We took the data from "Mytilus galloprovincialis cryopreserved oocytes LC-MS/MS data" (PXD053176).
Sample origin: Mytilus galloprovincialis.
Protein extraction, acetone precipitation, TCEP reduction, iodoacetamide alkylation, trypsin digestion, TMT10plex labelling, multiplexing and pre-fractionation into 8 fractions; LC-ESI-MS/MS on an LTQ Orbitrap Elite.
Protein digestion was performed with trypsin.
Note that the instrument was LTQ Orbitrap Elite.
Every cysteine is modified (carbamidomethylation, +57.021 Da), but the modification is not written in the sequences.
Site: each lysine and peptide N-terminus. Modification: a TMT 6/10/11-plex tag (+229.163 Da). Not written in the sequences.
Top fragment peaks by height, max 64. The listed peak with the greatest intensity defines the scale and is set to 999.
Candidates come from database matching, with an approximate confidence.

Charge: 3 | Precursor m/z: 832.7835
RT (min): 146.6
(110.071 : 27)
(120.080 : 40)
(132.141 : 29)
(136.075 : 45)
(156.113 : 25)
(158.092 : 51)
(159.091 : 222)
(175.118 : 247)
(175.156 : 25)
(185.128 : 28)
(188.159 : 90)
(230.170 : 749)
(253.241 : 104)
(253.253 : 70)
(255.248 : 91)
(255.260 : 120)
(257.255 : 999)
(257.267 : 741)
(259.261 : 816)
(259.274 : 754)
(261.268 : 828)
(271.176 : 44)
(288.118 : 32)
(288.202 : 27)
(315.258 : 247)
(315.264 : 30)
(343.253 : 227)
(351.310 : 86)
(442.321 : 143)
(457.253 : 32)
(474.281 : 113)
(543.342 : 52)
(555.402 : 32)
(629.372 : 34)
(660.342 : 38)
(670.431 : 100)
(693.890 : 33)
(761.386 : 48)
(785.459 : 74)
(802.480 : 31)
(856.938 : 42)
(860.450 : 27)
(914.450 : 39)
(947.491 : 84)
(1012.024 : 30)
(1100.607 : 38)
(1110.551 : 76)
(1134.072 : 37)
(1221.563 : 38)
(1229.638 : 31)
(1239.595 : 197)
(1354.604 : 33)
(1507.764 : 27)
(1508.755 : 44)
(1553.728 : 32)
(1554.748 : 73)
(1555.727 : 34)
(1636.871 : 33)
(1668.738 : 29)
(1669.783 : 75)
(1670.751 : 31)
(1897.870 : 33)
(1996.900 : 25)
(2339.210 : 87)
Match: IVIDDKDEYSVTGEWIR
Est. probability: 99%
Mods: only the fixed ones
Formula: C107[13C]8H180N24[15N]2O35
Monoisotopic mass: 2495.3313 Da
Precursor error: -1.1 ppm
Backbone bonds with an ion: 15 of 16
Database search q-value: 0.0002
Matched peaks:
(110.071 : 27) = unassigned
(120.080 : 40) = unassigned
(132.141 : 29) = unassigned
(136.075 : 45) = immonium Y
(156.113 : 25) = unassigned
(158.092 : 51) = y1-NH3
(159.091 : 222) = immonium W
(175.118 : 247) = y1
(175.156 : 25) = unassigned
(185.128 : 28) = unassigned
(188.159 : 90) = unassigned
(230.170 : 749) = tag ion
(253.241 : 104) = unassigned
(253.253 : 70) = unassigned
(255.248 : 91) = unassigned
(255.260 : 120) = unassigned
(257.255 : 999) = unassigned
(257.267 : 741) = unassigned
(259.261 : 816) = unassigned
(259.274 : 754) = unassigned
(261.268 : 828) = unassigned
(271.176 : 44) = y2-NH3
(288.118 : 32) = int. TGE
(288.202 : 27) = y2
(315.258 : 247) = a1
(315.264 : 30) = unassigned
(343.253 : 227) = b1
(351.310 : 86) = unassigned
(442.321 : 143) = b2
(457.253 : 32) = y3-NH3
(474.281 : 113) = y3
(543.342 : 52) = unassigned
(555.402 : 32) = b3
(629.372 : 34) = b7^2+
(660.342 : 38) = y5
(670.431 : 100) = b4
(693.890 : 33) = b8^2+
(761.386 : 48) = y6
(785.459 : 74) = b5
(802.480 : 31) = unassigned
(856.938 : 42) = unassigned
(860.450 : 27) = y7
(914.450 : 39) = unassigned
(947.491 : 84) = y8
(1012.024 : 30) = b14^2+
(1100.607 : 38) = unassigned
(1110.551 : 76) = y9
(1134.072 : 37) = unassigned
(1221.563 : 38) = y10-H2O
(1229.638 : 31) = unassigned
(1239.595 : 197) = y10
(1354.604 : 33) = y11
(1507.764 : 27) = unassigned
(1508.755 : 44) = unassigned
(1553.728 : 32) = unassigned
(1554.748 : 73) = unassigned
(1555.727 : 34) = unassigned
(1636.871 : 33) = b10
(1668.738 : 29) = unassigned
(1669.783 : 75) = unassigned
(1670.751 : 31) = unassigned
(1897.870 : 33) = unassigned
(1996.900 : 25) = unassigned
(2339.210 : 87) = unassigned